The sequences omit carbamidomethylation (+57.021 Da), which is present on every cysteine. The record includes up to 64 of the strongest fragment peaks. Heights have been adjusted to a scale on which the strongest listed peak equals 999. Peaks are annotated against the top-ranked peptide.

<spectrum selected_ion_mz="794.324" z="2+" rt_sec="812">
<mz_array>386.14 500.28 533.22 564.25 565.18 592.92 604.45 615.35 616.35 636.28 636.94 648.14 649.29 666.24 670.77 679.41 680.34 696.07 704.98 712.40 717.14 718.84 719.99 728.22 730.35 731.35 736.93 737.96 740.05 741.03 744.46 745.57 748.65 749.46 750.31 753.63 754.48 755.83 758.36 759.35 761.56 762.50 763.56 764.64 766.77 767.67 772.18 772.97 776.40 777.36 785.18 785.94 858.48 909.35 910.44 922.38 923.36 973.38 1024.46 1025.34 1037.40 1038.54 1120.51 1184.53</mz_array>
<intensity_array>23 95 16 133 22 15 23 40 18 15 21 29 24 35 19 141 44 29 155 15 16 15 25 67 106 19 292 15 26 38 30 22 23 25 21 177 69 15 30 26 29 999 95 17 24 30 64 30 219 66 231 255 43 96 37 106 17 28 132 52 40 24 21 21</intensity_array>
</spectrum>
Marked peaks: 564.25 -> y4 | 679.41 -> y5 | 922.38 -> y7 | 1037.40 -> y8 | 1184.53 -> y9 | 736.93 -> y12(2+) | 666.24 -> b6 | 909.35 -> b8 | 1024.46 -> b9 | 386.14 -> b4-18 | 533.22 -> b5-18 | 648.14 -> b6-18 | 776.40 -> b7-18 | 1120.51 -> b10-18 | 785.18 -> prec-18(2+) | 565.18 -> y4 iso1 | 680.34 -> y5 iso1 | 910.44 -> b8 iso1 | 923.36 -> y7 iso1 | 1025.34 -> b9 iso1 | 1038.54 -> y8 iso1
Proposed peptides: {"DNSSFDKDDNQM[Oxidation]R": "99%"}
PTMs: oxidation on M12
Formula: C61H94N20O28S
Explained intensity: 37%
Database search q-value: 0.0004

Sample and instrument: The sample: run type: standard; material: synthetic tryptic peptide pool. Tandem mass spectra were obtained on Orbitrap Fusion ETD by means of CID fragmentation. Low-resolution MS/MS; allow 0.5 m/z on fragment masses. The sample consists of synthetic peptides.